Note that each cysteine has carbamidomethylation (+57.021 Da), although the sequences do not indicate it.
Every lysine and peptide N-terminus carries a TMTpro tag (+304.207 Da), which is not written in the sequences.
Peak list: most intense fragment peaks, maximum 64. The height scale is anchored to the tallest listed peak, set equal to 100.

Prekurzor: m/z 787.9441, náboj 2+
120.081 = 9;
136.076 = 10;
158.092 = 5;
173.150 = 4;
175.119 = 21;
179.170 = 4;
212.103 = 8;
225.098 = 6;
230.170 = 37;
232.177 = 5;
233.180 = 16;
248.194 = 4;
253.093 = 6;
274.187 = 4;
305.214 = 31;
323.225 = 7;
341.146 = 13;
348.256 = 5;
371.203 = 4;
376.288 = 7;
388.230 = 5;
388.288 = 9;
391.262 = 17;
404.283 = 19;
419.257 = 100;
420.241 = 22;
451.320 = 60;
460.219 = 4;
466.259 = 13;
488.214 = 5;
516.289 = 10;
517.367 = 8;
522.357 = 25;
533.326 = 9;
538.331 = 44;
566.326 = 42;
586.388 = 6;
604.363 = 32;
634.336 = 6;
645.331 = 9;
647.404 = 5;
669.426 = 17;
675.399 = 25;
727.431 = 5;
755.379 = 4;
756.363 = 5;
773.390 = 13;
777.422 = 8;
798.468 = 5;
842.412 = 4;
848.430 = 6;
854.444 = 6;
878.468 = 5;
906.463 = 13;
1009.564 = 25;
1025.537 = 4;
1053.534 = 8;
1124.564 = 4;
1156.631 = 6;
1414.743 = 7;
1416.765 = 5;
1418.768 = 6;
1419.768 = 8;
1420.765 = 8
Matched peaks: 451.320 y_1 +K | 522.357 y_2 +A | 669.426 y_3 +F | 798.468 y_4 +E | 1009.564 y_6 +PN | 1156.631 y_7 +F | 419.257 b_1 +N | 566.326 b_2 +F | 777.422 b_4 +PN | 906.463 b_5 +E | 1053.534 b_6 +F | 1124.564 b_7 +A | 391.262 a_1 | 538.331 a_2 | 878.468 a_5 | 1025.537 a_6 | 212.103 internal-PN | 341.146 internal-PNE | 488.214 internal-FPNE | 120.081 immonium F | 305.214 intact tag
Peptide call: NFPNEFAK
Estimated confidence: 99%
Bond coverage: 6 of 7
Measured neutral mass: 1573.874 Da

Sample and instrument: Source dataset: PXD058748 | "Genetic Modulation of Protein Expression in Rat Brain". The biological material was derived from Rattus norvegicus. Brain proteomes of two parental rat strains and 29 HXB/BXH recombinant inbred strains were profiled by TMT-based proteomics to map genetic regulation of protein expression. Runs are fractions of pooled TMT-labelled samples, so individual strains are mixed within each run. Recorded for this sample: material: whole brain. The protein sample was treated with trypsin for digestion. Mass spectrometer Orbitrap Fusion, fragmentation HCD.